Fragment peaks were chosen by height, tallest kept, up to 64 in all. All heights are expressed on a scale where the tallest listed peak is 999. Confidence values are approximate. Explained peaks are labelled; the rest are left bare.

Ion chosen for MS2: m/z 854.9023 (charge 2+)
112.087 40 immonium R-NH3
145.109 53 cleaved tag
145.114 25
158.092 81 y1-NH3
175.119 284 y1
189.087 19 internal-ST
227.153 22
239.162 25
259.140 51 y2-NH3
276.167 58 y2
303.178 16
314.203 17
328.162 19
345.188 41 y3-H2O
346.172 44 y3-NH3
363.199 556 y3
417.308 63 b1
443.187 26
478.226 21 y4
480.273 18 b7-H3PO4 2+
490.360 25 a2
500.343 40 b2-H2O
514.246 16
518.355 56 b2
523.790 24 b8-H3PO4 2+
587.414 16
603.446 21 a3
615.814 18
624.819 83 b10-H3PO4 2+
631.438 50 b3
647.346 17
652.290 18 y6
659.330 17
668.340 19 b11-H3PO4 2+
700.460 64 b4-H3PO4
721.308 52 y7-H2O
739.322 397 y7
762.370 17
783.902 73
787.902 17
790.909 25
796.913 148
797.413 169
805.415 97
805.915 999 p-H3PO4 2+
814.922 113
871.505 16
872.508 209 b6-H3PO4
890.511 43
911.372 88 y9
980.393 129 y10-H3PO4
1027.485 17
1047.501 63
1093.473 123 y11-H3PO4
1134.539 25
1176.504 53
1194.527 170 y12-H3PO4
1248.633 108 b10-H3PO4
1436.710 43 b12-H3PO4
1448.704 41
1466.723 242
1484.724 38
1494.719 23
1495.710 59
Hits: {"[iTRAQ4plex]-K[iTRAQ4plex]TLS[Phospho]GDSSSDSTR": 0.99}
Theoretical neutral mass: 1707.7920 Da; Error: -1.1 ppm; Matched intensity: 73%; Cleavages seen: 10 of 12; Protein: Lysine-specific demethylase 2A (Kdm2a, P59997); Position in protein: 419-431; Precursor neutral mass: 1707.790 Da; Residues whose order the peaks leave open: G5-D6

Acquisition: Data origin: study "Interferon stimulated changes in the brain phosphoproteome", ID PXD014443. organism=Mus musculus. Experimental condition: material: primary astrocytes; extract: singly phosphorylated peptides; fraction: 2. Digest: trypsin. Mass spectrometer used: Q Exactive.